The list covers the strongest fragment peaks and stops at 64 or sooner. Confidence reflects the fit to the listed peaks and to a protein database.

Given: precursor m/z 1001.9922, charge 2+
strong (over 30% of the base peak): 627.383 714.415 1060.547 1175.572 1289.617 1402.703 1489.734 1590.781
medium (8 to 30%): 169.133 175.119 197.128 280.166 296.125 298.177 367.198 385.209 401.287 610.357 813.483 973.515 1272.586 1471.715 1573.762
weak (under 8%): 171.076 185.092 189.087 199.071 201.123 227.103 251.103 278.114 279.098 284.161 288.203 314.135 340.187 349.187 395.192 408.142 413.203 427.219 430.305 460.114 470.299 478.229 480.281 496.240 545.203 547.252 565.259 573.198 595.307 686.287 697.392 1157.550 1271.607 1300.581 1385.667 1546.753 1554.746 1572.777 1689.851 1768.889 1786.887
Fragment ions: y1 +R 175.119, y2 +L 288.203, y3 +L 401.287, y5 +PE 627.383, y6 +S 714.415, y7 +V 813.483, y8 +C(+57.02) 973.515, y9 +S 1060.547, y10 +D 1175.572, y11 +N 1289.617, y12 +L 1402.703, y13 +S 1489.734, y14 +T 1590.781, y15 +V 1689.851, y16 +P 1786.887, b3 +ESP 314.135, b4 +V 413.203, y5-NH3 610.357, y6-NH3 697.392, y11-H2O 1271.607, y11-NH3 1272.586, y12-NH3 1385.667, y13-H2O 1471.715, y14-H2O 1572.777, y14-NH3 1573.762, y16-H2O 1768.889, b2-H2O 199.071, b3-H2O 296.125, b4-H2O 395.192, b5-H2O 496.240, a2 189.087, a4 385.209, internal PV-CO 169.133, internal SP 185.092, internal PV 197.128, internal VT 201.123, internal PE 227.103, internal PVT-H2O 280.166, internal SPV 284.161, internal PVT 298.177, internal PEL 340.187, internal SPEL 427.219
Sequence: ESPVTSLNDSC(+57.02)VSPELLR - 99%
PTMs: carbamidomethylation on C11
Chemical formula: C83H139N23O32S
Mass error: +1.1 ppm
Explained intensity: 89%

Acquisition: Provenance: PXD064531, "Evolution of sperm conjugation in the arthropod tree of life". Conditions of this sample: organism: Cuerna striata; material: spermatostyles (pooled from several males); extract: SDS-PAGE gel slice, in-gel tryptic digest; fraction: gel slice 4. Enzyme used for proteolysis: trypsin. For these measurements the instrument was Orbitrap Fusion Lumos.